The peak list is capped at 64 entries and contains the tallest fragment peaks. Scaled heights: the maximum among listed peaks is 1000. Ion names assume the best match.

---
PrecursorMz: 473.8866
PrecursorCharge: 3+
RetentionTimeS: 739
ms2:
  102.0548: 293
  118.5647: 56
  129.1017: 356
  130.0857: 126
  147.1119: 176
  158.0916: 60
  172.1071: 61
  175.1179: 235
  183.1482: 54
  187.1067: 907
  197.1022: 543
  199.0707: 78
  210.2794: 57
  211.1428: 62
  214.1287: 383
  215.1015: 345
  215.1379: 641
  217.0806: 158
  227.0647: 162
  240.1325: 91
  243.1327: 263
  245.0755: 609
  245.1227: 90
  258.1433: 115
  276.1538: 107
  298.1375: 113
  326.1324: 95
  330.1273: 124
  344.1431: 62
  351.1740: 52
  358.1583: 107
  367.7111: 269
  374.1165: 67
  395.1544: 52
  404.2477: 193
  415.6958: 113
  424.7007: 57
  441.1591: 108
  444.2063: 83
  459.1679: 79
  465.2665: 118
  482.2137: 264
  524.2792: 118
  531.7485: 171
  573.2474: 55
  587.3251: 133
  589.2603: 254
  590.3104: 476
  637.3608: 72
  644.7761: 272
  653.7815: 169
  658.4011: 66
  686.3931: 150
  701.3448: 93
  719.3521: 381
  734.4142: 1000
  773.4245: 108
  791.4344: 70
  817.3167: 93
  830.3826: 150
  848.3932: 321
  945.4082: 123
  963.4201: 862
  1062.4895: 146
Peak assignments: 102.0548 -> E immonium, 129.1017 -> y1-H2O, 130.0857 -> y1-NH3, 147.1119 -> y1, 187.1067 -> DV-CO internal, 215.1015 -> DV internal, 215.1379 -> a2, 217.0806 -> ED-CO internal, 227.0647 -> ED-H2O internal, 243.1327 -> b2, 245.0755 -> ED internal, 258.1433 -> y2-H2O, 276.1538 -> y2, 326.1324 -> EDV-H2O internal, 330.1273 -> DVD internal, 344.1431 -> EDV internal, 351.1740 -> y6-H2O++, 358.1583 -> b3, 374.1165 -> DEE internal, 404.2477 -> y3, 415.6958 -> y7-H2O++, 424.7007 -> y7++, 444.2063 -> EGEK internal, 459.1679 -> EDVD internal, 482.2137 -> y8++, 531.7485 -> y9++, 589.2603 -> y10++, 590.3104 -> y5, 644.7761 -> y11-H2O++, 653.7815 -> y11++, 701.3448 -> y6-H2O, 719.3521 -> y6, 830.3826 -> y7-H2O, 848.3932 -> y7, 945.4082 -> y8-H2O, 963.4201 -> y8, 1062.4895 -> y9
ID: IEDVDEEGEKEK
ID confidence: very strong
Theoretical neutral mass: 1418.6413 Da | Error: -2.3 ppm | Share of listed intensity explained: 68% | Bonds covered: 10 of 11 | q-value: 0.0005 | Source protein: Heat shock protein HSP 90-alpha-like (LOC116301725, A0A6P8IJR4)

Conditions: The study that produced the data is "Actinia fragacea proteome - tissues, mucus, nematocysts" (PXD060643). The sample is from Actinia fragacea. Sample details: extract: SDT buffer protein extract, trypsin digest. Enzyme used for proteolysis: trypsin. Measured on Q Exactive HF (HCD).